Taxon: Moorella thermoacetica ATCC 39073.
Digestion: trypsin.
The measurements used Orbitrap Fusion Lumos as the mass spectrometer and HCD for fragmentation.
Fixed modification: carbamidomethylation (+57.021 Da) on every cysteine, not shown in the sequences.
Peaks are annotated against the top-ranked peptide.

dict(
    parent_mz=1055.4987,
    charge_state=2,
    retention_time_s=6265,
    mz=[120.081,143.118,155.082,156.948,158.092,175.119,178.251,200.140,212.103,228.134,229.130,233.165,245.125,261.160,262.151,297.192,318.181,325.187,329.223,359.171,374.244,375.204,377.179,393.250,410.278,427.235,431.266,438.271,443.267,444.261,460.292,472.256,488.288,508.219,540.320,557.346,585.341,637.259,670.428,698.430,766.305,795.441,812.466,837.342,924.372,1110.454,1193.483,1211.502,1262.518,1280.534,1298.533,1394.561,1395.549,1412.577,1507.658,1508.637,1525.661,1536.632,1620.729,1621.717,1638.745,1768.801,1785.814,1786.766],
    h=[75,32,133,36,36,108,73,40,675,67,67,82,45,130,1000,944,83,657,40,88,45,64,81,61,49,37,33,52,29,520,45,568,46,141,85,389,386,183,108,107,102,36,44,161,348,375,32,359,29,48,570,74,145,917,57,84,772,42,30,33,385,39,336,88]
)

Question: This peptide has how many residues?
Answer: 19 residues.

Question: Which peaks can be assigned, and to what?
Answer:
y_1	175.119
y_2	262.151
y_3	377.179
y_4	508.219
y_5	637.259
y_6	766.305
y_7	837.342
y_8	924.372
y_9	1110.454
y_10	1211.502
y_11	1298.533
y_12	1412.577
y_13	1525.661
y_14	1638.745
y_15	1785.814
b_2	155.082
b_3	212.103
b_4	325.187
b_5	472.256
b_6	585.341
b_7	698.430
b_8	812.466
y_1-17	158.092
y_2-17	245.125
y_3-18	359.171
y_10-18	1193.483
y_11-18	1280.534
y_12-18	1394.561
y_12-17	1395.549
y_13-18	1507.658
y_13-17	1508.637
y_14-18	1620.729
y_14-17	1621.717
y_15-17	1768.801
b_8-17	795.441
a_4	297.192
a_5	444.261
a_6	557.346
a_7	670.428
LN-28 internal	200.140
LN internal	228.134
IF-28 internal	233.165
IF internal	261.160
GIF internal	318.181
IFL internal	374.244
GGIF internal	375.204
GIFL internal	431.266
FLLN internal	488.288
F immonium	120.081

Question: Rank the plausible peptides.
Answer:
1) PGGIFLLNSTWSAEEMDSR (0.99)

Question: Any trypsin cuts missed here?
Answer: None were missed.

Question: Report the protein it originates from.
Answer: Pyruvate:ferredoxin oxidoreductase (Moth_0064, Q2RMD6), residues 503 to 521.

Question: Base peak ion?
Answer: Identity of m/z 262.151: y_2 - the last 2 residues (SR), charge 1+.

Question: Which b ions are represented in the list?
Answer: b2, b3, b4, b5, b6, b7 and b8.